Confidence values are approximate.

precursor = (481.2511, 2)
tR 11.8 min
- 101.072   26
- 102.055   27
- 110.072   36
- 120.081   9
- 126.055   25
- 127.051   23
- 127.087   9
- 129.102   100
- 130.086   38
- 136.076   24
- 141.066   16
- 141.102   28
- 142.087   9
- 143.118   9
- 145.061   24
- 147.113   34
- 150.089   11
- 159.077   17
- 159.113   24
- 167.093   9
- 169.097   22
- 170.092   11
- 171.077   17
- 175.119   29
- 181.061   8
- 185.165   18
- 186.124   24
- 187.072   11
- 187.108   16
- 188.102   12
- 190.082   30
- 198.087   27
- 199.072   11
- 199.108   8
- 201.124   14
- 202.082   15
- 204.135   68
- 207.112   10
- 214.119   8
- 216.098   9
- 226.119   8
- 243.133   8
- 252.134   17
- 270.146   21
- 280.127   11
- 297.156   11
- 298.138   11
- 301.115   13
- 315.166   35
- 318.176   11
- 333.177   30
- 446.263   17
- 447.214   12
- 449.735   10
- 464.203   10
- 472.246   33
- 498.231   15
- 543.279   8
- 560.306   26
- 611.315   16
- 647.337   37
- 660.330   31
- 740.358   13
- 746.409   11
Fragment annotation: 101.072: a1, 129.102: y1-H2O, 130.086: y1-NH3, 147.113: y1, 188.102: a2, 198.087: b2-H2O, 199.072: b2-NH3, 216.098: b2, 297.156: b3-H2O, 298.138: b3-NH3, 315.166: b3, 333.177: y2, 446.263: y3, 472.246: p-H2O++, 498.231: b5-H2O, 543.279: y4-NH3, 560.306: y4, 611.315: b6-H2O, 647.337: y5, 746.409: y6
Top hit: QSVSNLE(+57.02)K (confidence 0.60); alternatively QSVSNLEK(+57.02) (confidence 0.15)

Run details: The protein sample was treated with trypsin for digestion. Peptides were fragmented with HCD and the spectra were recorded on Q Exactive HF.